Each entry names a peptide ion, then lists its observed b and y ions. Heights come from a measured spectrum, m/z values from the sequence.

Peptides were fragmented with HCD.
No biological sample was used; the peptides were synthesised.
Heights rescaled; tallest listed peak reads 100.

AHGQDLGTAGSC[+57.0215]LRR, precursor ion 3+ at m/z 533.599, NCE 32
MZ=175.119|INT=4 [y1+]
MZ=209.103|INT=39 [b2+]
MZ=266.125|INT=4 [b3+]
MZ=302.671|INT=1 [y4++]
MZ=331.220|INT=1 [y2+]
MZ=374.698|INT=1 [y6++]
MZ=390.685|INT=1 [b8++]
MZ=394.183|INT=1 [b4+]
MZ=410.216|INT=1 [y7++]
MZ=460.740|INT=1 [y8++]
MZ=489.251|INT=4 [y9++]
MZ=509.210|INT=2 [b5+]
MZ=545.793|INT=20 [y10++]
MZ=603.306|INT=7 [y11++]
MZ=622.294|INT=1 [b6+]
MZ=667.336|INT=8 [y12++]
MZ=679.316|INT=1 [b7+]
MZ=691.367|INT=1 [y5+]
MZ=695.846|INT=100 [y13++]
MZ=712.839|INT=1 [b14++]
MZ=748.388|INT=1 [y6+]
MZ=764.376|INT=1 [y14++]
MZ=780.363|INT=1 [b8+]
MZ=920.473|INT=1 [y8+]
MZ=977.495|INT=1 [y9+]

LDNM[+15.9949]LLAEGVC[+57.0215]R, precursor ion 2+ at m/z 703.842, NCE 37
MZ=175.119|INT=17 [y1+]
MZ=229.118|INT=15 [b2+]
MZ=335.150|INT=12 [y2+]
MZ=343.161|INT=25 [b3+]
MZ=434.218|INT=2 [y3+]
MZ=490.197|INT=17 [b4+]
MZ=491.239|INT=50 [y4+]
MZ=603.281|INT=6 [b5+]
MZ=620.282|INT=33 [y5+]
MZ=691.319|INT=100 [y6+]
MZ=804.403|INT=91 [y7+]
MZ=917.487|INT=44 [y8+]

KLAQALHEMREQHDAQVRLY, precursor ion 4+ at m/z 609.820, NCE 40
MZ=182.081|INT=100 [y1+]
MZ=242.186|INT=11 [b2+]
MZ=451.266|INT=6 [y3+]
MZ=472.244|INT=9 [y11+++]
MZ=501.262|INT=13 [y8++]
MZ=550.335|INT=10 [y4+]
MZ=604.625|INT=11 [y14+++]
MZ=678.393|INT=17 [y5+]
MZ=749.430|INT=58 [y6+]
MZ=773.383|INT=36 [y12++]
MZ=837.904|INT=32 [y13++]
MZ=864.457|INT=29 [y7+]
MZ=906.434|INT=56 [y14++]
MZ=962.976|INT=29 [y15++]
MZ=998.495|INT=33 [y16++]
MZ=1001.516|INT=9 [y8+]
MZ=1062.524|INT=8 [y17++]

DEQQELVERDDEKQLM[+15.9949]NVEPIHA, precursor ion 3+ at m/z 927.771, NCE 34
MZ=227.114|INT=100 [y2+]
MZ=245.077|INT=18 [b2+]
MZ=340.198|INT=5 [y3+]
MZ=373.135|INT=14 [b3+]
MZ=437.251|INT=34 [y4+]
MZ=501.194|INT=7 [b4+]
MZ=520.266|INT=1 [y9++]
MZ=566.293|INT=5 [y5+]
MZ=584.295|INT=1 [y10++]
MZ=630.237|INT=10 [b5+]
MZ=665.362|INT=3 [y6+]
MZ=712.864|INT=2 [y12++]
MZ=743.321|INT=4 [b6+]
MZ=779.405|INT=6 [y7+]
MZ=807.866|INT=1 [b13++]
MZ=842.389|INT=2 [b7+]
MZ=871.895|INT=6 [b14++]
MZ=905.941|INT=2 [y15++]
MZ=926.440|INT=4 [y8+]
MZ=928.437|INT=18 [b15++]
MZ=970.463|INT=3 [y16++]
MZ=1001.955|INT=1 [b16++]
MZ=1019.997|INT=2 [y17++]
MZ=1039.524|INT=3 [y9+]
MZ=1058.976|INT=3 [b17++]
MZ=1076.539|INT=3 [y18++]
MZ=1108.510|INT=1 [b18++]
MZ=1127.533|INT=2 [b9+]
MZ=1141.060|INT=4 [y19++]
MZ=1167.583|INT=2 [y10+]
MZ=1173.032|INT=4 [b19++]
MZ=1278.100|INT=2 [b21++]
MZ=1357.587|INT=4 [b11+]
MZ=1486.629|INT=1 [b12+]

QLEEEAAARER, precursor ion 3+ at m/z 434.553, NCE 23
MZ=175.119|INT=6 [y1+]
MZ=242.150|INT=6 [b2+]
MZ=266.154|INT=3 [y4++]
MZ=301.672|INT=10 [y5++]
MZ=337.191|INT=27 [y6++]
MZ=401.712|INT=41 [y7++]
MZ=466.233|INT=71 [y8++]
MZ=530.755|INT=100 [y9++]
MZ=587.297|INT=17 [y10++]

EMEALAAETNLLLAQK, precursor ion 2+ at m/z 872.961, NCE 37
MZ=147.113|INT=39 [y1+]
MZ=261.090|INT=100 [b2+]
MZ=275.171|INT=31 [y2+]
MZ=346.208|INT=88 [y3+]
MZ=390.133|INT=70 [b3+]
MZ=459.293|INT=88 [y4+]
MZ=461.170|INT=28 [b4+]
MZ=572.377|INT=52 [y5+]
MZ=574.254|INT=10 [b5+]
MZ=645.291|INT=9 [b6+]
MZ=685.461|INT=24 [y6+]
MZ=799.504|INT=19 [y7+]
MZ=900.551|INT=16 [y8+]
MZ=1029.594|INT=18 [y9+]
MZ=1100.631|INT=47 [y10+]
MZ=1171.668|INT=31 [y11+]